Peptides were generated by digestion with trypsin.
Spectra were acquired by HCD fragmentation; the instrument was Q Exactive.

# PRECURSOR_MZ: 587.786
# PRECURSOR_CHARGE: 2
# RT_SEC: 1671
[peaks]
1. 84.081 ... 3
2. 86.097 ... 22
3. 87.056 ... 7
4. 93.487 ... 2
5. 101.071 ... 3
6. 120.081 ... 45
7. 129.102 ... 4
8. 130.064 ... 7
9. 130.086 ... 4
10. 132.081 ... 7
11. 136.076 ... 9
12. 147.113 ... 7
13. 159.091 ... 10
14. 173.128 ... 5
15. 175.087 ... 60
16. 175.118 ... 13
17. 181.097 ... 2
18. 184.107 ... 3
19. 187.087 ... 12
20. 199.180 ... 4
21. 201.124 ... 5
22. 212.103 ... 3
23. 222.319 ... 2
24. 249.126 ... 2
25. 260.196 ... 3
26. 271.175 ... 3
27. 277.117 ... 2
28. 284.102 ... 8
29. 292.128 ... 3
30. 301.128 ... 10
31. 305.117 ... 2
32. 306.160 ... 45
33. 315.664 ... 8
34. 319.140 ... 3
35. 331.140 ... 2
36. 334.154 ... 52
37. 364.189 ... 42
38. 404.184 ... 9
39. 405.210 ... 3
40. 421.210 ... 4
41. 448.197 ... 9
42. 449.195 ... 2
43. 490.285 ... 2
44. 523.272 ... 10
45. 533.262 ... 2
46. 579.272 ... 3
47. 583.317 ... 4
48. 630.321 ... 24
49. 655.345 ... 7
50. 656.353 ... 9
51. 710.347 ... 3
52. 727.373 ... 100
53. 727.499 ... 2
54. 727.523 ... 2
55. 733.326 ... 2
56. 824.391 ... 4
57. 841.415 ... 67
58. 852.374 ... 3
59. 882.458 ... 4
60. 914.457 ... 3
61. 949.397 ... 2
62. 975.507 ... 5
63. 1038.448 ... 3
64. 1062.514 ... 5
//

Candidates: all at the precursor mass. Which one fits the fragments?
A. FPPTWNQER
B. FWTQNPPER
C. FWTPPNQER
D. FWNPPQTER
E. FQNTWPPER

The peptide is FWNPPQTER (D).

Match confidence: 0.99
Peak assignments: 175.12 [y1]; 405.21 [y3]; 533.26 [y4]; 630.32 [y5]; 315.66 [y5++]; 727.37 [y6]; 364.19 [y6++]; 841.42 [y7]; 421.21 [y7++]; 334.15 [b2]; 448.20 [b3]; 710.35 [y6-NH3]; 824.39 [y7-NH3]; 306.16 [a2]; 579.27 [parent-NH3++]; 184.11 [NP-CO internal]; 212.10 [NP internal]; 301.13 [WN internal]; 87.06 [imm(N)]; 101.07 [imm(Q)]; 120.08 [imm(F)]; 159.09 [imm(W)]